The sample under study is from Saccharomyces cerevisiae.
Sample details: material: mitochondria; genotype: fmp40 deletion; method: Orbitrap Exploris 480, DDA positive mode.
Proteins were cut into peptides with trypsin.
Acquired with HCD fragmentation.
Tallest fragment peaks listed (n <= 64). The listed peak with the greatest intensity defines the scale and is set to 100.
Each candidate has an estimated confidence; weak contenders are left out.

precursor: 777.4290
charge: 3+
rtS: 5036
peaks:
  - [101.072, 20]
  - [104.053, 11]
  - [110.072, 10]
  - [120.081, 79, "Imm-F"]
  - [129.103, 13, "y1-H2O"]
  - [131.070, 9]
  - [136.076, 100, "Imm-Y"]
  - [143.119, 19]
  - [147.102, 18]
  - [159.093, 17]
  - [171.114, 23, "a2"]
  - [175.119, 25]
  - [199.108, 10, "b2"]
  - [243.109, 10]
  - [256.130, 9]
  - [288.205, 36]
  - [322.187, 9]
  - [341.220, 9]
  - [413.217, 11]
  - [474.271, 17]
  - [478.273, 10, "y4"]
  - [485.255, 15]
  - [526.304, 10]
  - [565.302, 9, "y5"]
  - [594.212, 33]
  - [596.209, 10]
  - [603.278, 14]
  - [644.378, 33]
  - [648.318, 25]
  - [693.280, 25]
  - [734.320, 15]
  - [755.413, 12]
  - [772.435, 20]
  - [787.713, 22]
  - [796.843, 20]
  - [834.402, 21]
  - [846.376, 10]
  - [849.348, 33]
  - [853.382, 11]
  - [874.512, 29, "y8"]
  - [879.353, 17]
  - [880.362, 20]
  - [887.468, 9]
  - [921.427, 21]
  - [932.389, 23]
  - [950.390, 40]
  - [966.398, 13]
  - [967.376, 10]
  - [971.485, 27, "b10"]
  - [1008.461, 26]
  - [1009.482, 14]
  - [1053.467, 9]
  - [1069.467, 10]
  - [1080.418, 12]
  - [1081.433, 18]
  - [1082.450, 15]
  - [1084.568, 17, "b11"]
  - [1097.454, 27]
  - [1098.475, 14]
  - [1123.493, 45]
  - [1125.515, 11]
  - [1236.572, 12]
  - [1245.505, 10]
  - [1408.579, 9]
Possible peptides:
1. TPYPALAN[Deamidated]AALLASTPVLSPSFK (50%)
Measured neutral mass: 2329.265 Da